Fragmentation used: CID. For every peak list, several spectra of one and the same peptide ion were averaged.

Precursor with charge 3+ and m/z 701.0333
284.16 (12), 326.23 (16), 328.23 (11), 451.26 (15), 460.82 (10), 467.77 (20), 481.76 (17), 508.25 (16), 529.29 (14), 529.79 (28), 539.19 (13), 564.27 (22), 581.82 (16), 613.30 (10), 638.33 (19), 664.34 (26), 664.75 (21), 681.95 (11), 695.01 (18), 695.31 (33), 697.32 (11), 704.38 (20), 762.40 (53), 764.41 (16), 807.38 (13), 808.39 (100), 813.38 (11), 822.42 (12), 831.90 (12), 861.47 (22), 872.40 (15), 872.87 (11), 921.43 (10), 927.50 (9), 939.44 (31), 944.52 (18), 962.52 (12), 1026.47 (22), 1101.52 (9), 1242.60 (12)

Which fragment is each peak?
y5: 564.27
y6 +M: 695.31
y7 +L: 808.39
y8 +M: 939.44
y9 +S: 1026.47
b4: 451.26
b7 +PDV: 762.40
b8 +V: 861.47
b9 +T: 962.52
b9^2+: 481.76
b11^2+ +LS: 581.82
y8-H2O: 921.43
b9-H2O: 944.52
b10-H2O^2+: 529.29
b12-H2O^2+: 638.33
prec-H2O^3+: 695.01

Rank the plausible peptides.
HSILPDVVTLSMLMGSLC(+57.02)K
Reliability: high, 99%